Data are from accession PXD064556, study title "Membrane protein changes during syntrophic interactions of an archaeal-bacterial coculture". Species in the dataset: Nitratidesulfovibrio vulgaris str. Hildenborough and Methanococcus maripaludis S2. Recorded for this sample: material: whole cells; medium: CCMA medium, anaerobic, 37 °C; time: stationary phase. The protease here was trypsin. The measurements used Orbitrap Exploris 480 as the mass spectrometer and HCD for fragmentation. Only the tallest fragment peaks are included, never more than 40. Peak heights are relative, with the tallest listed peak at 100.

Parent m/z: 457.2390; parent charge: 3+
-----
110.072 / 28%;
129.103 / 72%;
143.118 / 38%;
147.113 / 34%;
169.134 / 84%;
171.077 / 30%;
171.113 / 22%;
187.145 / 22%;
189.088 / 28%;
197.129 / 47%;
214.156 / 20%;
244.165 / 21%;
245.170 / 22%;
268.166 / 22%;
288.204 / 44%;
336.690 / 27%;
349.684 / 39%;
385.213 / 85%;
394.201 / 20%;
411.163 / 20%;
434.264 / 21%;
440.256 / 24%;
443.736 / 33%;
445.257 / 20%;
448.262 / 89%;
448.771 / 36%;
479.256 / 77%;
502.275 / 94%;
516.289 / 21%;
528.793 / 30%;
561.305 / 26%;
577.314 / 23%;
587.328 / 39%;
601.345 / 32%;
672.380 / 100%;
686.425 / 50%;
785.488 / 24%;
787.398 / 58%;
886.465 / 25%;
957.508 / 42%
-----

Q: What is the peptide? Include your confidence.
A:
  ESPVAVDTHSTVK [firm, 99%]

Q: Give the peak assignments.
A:
110.072: imm(H)
129.103: y1-H2O
147.113: y1
189.088: a2
268.166: internal PVA
336.690: y6++
385.213: y11+++
394.201: y7++
434.264: y4
443.736: y8++
479.256: y9++
528.793: y10++
577.314: y11++
672.380: y6
787.398: y7
886.465: y8
957.508: y9